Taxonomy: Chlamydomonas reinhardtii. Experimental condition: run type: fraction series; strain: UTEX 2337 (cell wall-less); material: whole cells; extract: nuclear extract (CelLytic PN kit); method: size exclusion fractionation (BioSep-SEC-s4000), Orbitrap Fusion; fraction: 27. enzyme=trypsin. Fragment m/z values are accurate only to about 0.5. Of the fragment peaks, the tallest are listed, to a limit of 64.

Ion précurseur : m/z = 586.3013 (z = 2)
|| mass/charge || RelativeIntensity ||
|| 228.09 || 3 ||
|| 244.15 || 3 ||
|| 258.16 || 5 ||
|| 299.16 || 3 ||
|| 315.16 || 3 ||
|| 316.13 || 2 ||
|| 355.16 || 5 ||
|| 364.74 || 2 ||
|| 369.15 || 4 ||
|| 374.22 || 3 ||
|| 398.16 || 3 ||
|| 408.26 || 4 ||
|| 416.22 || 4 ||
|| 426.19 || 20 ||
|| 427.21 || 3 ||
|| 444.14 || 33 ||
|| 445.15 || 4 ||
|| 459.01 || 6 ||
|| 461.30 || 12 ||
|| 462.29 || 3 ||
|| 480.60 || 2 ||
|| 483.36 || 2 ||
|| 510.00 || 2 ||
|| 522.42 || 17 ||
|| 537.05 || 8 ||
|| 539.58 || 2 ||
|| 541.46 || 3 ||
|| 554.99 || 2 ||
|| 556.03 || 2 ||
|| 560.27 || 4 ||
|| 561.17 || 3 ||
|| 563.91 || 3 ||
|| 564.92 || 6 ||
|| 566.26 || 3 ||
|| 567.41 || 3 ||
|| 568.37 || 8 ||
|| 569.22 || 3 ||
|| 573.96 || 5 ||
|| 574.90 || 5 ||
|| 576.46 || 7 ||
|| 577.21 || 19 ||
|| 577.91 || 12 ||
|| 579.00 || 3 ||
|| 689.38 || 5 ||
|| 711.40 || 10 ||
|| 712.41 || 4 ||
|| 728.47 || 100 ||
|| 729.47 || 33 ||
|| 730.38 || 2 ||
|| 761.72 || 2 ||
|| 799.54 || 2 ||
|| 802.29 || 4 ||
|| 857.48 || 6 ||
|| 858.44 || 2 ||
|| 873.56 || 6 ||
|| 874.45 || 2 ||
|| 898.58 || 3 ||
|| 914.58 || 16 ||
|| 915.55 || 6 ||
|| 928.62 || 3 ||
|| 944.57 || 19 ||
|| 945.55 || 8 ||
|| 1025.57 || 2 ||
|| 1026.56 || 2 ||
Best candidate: GAEGEPAVSGGLK, probability 0.99
Modified residues: none
Chemical formula: C49H82N14O19
Precursor mass error: -0.0 ppm
Source protein: Uncharacterized protein (CHLRE_09g396438v5, A0A2K3DEL6)
Organism: Chlamydomonas reinhardtii
Observed mass: 1170.588 Da
Fragment annotation:
258.16,b3+
315.16,b4+
364.74,y8++
374.22,y4+
416.22,a5+
426.19,b5-H2O+
444.14,b5+
445.15,b5+ iso1
461.30,y5+
462.29,y5+ iso1
522.42,y11++
577.21,precursor-H2O++
711.40,b8+
712.41,b8+ iso1
728.47,y8+
729.47,y8+ iso1
857.48,y9+
858.44,y9+ iso1
914.58,y10+
915.55,y10+ iso1
1026.56,y11-NH3+